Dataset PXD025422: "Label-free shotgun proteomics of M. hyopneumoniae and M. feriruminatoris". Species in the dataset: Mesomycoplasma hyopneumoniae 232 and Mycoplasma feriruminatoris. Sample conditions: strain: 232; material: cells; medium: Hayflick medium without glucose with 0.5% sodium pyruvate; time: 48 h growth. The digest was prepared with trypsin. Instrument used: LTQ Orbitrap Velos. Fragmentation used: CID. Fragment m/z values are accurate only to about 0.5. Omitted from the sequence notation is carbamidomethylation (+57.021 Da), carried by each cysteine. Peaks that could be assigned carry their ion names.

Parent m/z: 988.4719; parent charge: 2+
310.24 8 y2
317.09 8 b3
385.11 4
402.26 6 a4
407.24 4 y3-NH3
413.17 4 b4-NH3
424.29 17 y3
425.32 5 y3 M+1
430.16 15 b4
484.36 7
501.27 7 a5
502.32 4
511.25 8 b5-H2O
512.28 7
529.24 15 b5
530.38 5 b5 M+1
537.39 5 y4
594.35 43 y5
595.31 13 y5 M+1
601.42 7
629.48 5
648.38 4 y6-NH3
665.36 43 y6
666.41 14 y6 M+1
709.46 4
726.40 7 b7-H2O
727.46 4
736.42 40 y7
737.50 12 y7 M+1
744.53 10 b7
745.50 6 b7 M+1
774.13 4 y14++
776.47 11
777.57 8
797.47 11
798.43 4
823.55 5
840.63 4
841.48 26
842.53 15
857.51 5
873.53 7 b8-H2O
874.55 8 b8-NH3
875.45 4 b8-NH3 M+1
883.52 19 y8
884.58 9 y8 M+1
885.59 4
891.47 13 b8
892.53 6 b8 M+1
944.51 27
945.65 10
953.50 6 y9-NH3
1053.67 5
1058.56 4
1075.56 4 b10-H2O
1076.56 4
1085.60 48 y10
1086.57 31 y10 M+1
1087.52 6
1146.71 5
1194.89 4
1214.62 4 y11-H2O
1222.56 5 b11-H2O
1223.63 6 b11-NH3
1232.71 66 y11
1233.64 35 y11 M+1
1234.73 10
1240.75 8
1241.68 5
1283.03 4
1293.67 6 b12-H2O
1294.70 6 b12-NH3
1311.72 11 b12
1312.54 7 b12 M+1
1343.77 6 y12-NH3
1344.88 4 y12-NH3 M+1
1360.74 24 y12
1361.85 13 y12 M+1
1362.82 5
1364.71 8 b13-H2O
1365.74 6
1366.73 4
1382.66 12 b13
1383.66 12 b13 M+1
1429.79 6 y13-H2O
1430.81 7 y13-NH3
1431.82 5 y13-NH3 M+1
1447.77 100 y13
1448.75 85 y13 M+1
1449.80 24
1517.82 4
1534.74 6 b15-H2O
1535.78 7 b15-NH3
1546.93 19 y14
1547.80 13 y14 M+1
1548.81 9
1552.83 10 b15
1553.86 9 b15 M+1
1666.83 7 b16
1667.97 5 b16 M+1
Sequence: SNDLVSQFDSFAAGLNYK (confidence 99%)
Mods: none
Chemical formula: C88H130N22O30
Theoretical neutral mass: 1974.9323 Da
Precursor mass error: -1.6 ppm
Matched intensity: 78%
Bonds covered: 13 of 17
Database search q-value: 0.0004
From protein: P95 outer membrane protein (P95, Q601C2)
Protein positions: 784-801
Observed mass: 1974.929 Da